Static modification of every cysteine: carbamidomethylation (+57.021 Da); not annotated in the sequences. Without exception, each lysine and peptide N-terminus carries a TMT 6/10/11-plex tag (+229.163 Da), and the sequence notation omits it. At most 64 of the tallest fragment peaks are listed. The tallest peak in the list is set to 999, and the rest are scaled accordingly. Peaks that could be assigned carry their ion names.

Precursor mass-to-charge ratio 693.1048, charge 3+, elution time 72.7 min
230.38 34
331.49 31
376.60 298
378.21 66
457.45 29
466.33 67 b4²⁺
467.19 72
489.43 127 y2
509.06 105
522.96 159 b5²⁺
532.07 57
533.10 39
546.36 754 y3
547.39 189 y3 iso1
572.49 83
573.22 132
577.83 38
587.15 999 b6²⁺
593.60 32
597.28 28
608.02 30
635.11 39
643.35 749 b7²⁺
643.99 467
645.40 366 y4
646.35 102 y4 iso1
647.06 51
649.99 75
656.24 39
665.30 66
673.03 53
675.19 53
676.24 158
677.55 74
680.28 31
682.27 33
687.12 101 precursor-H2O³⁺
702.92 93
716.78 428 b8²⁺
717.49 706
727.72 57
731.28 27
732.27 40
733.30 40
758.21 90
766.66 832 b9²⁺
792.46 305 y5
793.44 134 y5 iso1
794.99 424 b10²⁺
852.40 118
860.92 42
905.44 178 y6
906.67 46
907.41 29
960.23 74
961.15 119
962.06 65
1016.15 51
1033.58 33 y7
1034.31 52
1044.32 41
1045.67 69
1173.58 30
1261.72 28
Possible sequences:
  KETNIQLFVGLK, almost certain
PTMs: only the fixed ones; Chemical formula: C88[13C]12H168N19[15N]3O24; Calculated monoisotopic mass: 2076.2915 Da; Precursor error: +0.5 ppm; Bonds covered: 7 of 11; Measured neutral mass: 2076.293 Da

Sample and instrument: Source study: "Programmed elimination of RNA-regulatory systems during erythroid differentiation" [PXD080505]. The study covers Homo sapiens and Mus musculus. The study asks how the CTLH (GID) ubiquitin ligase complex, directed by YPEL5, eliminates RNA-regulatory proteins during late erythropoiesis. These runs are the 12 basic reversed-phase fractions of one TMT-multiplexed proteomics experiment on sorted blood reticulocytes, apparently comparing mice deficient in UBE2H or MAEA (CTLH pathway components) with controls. Sample details: material: sorted blood reticulocytes; method: TMT multiplexed, SPS-MS3 with FAIMS; fraction: BPRP fraction 08. Proteolysis: trypsin. Fragmentation by CID. The fragment scans are low resolution (about ±0.5 m/z).